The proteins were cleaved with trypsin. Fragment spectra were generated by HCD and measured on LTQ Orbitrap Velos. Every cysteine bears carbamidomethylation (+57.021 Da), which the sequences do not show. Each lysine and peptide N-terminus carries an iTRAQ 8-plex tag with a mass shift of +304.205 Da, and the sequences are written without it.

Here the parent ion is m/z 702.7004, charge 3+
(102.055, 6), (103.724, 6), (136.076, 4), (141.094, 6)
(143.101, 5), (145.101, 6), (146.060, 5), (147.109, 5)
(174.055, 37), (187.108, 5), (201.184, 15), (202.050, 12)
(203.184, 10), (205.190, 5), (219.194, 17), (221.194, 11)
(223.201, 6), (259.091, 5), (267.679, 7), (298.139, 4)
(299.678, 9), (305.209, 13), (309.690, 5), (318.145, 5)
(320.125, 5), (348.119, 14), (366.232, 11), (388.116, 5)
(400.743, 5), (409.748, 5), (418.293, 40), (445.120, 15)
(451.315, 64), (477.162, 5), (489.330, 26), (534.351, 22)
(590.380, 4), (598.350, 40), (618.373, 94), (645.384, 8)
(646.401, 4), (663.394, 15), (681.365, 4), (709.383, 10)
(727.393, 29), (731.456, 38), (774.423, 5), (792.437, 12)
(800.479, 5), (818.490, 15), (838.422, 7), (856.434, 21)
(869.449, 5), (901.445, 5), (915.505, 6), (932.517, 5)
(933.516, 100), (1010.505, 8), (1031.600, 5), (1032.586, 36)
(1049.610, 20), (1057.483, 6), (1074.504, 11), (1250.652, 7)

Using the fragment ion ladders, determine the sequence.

The 3+ precursor ion, m/z 702.7004, has neutral mass 2105.079 Da.

y-ion ladder, read starting at the C-terminus, from H2O plus a proton (19.018):
y1 451.315: +432.297 = K(+304.21)
y2 598.350: +147.035 = M(+15.99)
y3 727.393: +129.043 = E
y4 856.434: +129.041 = E
y? 1074.504: +218.070 = a gap consistent with A + M(+15.99), or M + S
From the final y ion to the whole peptide (MH+): 1031.58 = an unread stretch

b-ion ladder, read starting at the N-terminus, from a single proton (1.007):
b1 418.293: +417.286 = L/I with the terminal +304.21
b2 489.330: +71.037 = A
b3 618.373: +129.043 = E
b4 731.456: +113.083 = L/I
b5 818.490: +87.034 = S
b6 933.516: +115.026 = D
b7 1032.586: +99.070 = V
b? 1250.652: +218.066 = a gap consistent with A + M(+15.99), or M + S

The steps fix LAELSDV{218.066}EEM(ox)K, where a mass stands for residues that they leave open. Each L may be isoleucine.

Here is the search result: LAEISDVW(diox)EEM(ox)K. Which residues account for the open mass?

W(diox) accounts for the 218.066 gap (calc. 218.069).
Its calculated mass is 2105.081 Da, and the precursor gives 2105.079.

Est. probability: 90%
Assigned peaks: 102.055 (Imm-E) | 259.091 (EE internal) | 267.679 (y2-CH4SO^2) | 299.678 (y2^2) | 305.209 (tag ion) | 318.145 (VW(diox) internal) | 320.125 (W(diox)E-CO internal) | 348.119 (W(diox)E internal) | 418.293 (b1) | 451.315 (y1) | 477.162 (W(diox)EE internal) | 489.330 (b2) | 534.351 (y2-CH4SO) | 590.380 (a3) | 598.350 (y2) | 618.373 (b3) | 663.394 (y3-CH4SO) | 681.365 (precursor-CH4SO^3) | 709.383 (y3-H2O) | 727.393 (y3) | 731.456 (b4) | 792.437 (y4-CH4SO) | 800.479 (b5-H2O) | 818.490 (b5) | 838.422 (y4-H2O) | 856.434 (y4) | 915.505 (b6-H2O) | 933.516 (b6) | 1010.505 (y5-CH4SO) | 1032.586 (b7) | 1057.483 (y5-NH3) | 1074.504 (y5) | 1250.652 (b8)